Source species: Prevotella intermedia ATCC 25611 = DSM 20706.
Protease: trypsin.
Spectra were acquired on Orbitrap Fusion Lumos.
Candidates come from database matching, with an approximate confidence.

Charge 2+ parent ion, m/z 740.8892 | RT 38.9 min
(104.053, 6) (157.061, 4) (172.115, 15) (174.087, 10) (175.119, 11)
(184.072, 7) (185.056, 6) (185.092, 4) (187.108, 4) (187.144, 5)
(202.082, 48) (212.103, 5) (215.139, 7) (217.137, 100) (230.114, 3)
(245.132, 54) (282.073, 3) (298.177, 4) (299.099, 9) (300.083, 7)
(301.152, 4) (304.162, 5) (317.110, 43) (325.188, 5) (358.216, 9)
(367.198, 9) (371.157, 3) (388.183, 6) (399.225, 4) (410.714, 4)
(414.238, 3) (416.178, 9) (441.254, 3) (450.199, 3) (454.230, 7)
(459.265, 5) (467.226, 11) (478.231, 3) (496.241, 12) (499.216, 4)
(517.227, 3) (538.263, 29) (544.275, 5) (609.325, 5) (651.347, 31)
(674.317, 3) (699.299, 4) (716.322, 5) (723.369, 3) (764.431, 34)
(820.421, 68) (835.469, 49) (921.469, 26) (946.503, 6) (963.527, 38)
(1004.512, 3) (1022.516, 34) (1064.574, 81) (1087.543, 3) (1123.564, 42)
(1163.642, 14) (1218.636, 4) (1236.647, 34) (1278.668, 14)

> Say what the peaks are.
367.20 [y3 +GYK] | 496.24 [y4 +E] | 609.33 [y5 +I] | 723.37 [y6 +N] | 820.42 [y7 +P] | 410.71 [y7++] | 921.47 [y8 +T] | 1022.52 [y9 +T] | 1123.56 [y10 +T] | 1236.65 [y11 +L] | 245.13 [b2 +MI] | 358.22 [b3 +L] | 459.27 [b4 +T] | 478.23 [y4-H2O] | 1004.51 [y9-H2O] | 1218.64 [y11-H2O] | 441.25 [b4-H2O] | 217.14 [a2] | 187.14 [internal-LT-CO] | 212.10 [internal-PN] | 215.14 [internal-LT] | 325.19 [internal-PNI] | 454.23 [internal-PNIE] | 674.32 [internal-PNIEGY] | 104.05 [Imm-M]

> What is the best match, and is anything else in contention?
1) MILTTTPNIEGYK (confident)
Another precursor seems to contribute: NSDVTQAIIAYER/2 at m/z 740.37, with 175.12 [y1] | 202.08 [b2] | 304.16 [y2] | 317.11 [b3] | 416.18 [b4] | 467.23 [y3] | 517.23 [b5] | 538.26 [y4] | 651.35 [y5] | 716.32 [b7] | 764.43 [y6] | 835.47 [y7] | 963.53 [y8] | 1064.57 [y9] | 1163.64 [y10] | 1278.67 [y11]